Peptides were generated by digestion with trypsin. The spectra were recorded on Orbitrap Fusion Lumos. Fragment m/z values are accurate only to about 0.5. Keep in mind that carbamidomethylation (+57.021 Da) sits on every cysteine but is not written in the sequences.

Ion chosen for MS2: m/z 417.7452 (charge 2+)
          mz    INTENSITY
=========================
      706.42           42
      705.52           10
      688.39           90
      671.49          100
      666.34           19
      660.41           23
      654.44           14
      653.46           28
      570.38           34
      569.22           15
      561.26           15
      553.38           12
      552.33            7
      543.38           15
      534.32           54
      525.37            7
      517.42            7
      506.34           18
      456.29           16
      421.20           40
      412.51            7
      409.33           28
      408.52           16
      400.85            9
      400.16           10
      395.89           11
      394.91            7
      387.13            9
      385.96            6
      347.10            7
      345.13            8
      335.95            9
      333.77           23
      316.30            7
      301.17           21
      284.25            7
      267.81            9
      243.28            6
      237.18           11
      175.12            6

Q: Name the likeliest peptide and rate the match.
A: YTRLPGK (almost certain)

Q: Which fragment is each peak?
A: 237.18: a2 | 267.81: b4++ | 284.25: y3-NH3 | 301.17: y3 | 316.30: b5++ | 421.20: b3 | 506.34: a4 | 517.42: b4-NH3 | 534.32: b4 | 552.33: y5-H2O | 553.38: y5-NH3 | 570.38: y5 | 653.46: y6-H2O | 660.41: a6 | 671.49: y6 | 688.39: b6

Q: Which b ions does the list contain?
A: b3, b4, b5 and b6.

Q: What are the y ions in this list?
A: y3, y5 and y6.